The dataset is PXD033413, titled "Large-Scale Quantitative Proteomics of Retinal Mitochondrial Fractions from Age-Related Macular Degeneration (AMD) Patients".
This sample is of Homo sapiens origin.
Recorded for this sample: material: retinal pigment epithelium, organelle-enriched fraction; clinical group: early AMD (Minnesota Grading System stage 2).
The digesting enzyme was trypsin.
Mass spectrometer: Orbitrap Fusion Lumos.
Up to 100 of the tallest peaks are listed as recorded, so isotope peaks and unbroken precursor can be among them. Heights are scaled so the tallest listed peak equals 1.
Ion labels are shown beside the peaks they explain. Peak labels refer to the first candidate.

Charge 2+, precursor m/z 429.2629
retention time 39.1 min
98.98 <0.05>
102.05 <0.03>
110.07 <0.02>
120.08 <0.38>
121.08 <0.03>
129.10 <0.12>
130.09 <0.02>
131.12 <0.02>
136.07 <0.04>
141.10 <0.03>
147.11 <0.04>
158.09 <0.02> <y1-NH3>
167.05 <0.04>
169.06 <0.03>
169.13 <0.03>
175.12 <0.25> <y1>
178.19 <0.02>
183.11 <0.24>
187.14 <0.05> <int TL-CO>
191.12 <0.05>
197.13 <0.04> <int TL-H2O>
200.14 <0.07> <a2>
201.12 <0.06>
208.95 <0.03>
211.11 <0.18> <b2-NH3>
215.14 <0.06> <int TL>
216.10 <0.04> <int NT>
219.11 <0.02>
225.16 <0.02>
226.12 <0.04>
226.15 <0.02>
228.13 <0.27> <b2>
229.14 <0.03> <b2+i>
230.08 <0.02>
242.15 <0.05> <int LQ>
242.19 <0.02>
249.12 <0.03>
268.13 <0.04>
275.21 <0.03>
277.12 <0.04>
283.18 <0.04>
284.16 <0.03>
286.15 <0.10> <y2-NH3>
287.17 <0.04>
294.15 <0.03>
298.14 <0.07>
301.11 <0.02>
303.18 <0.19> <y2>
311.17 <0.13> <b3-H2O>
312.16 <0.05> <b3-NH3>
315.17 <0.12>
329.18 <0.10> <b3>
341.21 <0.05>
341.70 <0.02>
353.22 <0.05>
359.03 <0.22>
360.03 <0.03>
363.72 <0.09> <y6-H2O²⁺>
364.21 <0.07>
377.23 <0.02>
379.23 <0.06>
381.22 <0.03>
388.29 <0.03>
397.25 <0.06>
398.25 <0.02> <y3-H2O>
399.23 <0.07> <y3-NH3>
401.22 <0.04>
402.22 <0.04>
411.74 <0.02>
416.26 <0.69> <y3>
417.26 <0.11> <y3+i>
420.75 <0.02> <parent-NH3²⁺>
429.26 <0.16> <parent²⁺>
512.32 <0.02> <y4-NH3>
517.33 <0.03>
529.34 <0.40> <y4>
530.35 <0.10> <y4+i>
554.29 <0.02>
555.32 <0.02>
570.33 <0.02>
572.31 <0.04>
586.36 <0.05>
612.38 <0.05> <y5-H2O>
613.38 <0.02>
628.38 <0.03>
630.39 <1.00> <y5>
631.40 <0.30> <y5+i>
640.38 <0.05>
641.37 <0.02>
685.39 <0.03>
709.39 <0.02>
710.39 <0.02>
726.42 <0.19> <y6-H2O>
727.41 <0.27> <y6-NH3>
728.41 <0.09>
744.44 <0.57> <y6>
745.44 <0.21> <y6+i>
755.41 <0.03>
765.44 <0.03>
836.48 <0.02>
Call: LNTLLQR
Estimated probability: 85%
Other candidates: LNTLIQR (15%)
Leucine and isoleucine cannot be told apart here.
Modified residues: none | Molecular formula: C37H68N12O11 | Calculated mass: 856.5131 Da | Matched intensity: 65% | Backbone bonds with an ion: 6 of 6 | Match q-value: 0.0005 | Residues whose order the peaks leave open: none